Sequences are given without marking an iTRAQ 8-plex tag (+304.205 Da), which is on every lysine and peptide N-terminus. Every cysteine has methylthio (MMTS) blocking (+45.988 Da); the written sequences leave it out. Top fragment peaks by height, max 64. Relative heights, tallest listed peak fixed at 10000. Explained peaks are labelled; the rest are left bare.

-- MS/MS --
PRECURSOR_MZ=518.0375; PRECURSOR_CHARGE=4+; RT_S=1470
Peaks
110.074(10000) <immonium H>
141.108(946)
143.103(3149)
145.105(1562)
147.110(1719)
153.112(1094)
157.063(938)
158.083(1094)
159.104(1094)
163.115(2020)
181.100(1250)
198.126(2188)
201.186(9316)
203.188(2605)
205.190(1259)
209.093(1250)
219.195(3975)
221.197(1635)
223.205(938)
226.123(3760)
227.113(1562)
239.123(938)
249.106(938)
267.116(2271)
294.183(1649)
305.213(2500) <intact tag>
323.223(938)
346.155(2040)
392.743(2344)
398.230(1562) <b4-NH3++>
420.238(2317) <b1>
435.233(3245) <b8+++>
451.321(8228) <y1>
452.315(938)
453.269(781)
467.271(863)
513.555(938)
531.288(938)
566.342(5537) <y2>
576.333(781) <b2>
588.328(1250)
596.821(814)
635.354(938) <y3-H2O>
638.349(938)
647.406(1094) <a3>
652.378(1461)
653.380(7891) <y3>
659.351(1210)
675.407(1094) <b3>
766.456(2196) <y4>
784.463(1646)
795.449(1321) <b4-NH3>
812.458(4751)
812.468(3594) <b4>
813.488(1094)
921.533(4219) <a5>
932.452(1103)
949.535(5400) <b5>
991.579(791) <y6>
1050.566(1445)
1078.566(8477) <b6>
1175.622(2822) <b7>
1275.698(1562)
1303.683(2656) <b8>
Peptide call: DRVHHEPQLSDK (99%)
Chemical formula: C75[13C]14H145N27[15N]2O27; Theoretical neutral mass: 2068.1275 Da; Precursor error: -3.2 ppm; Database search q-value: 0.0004; Protein: Calumenin (CALU, O43852); Precursor neutral mass: 2068.121 Da

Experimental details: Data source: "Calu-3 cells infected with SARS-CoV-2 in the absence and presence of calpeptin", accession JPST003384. Taxon: Homo sapiens. Sample details: strain: Calu-3; material: cells. Proteins were subjected to digestion with trypsin. Instrument for these spectra: TripleTOF 5600.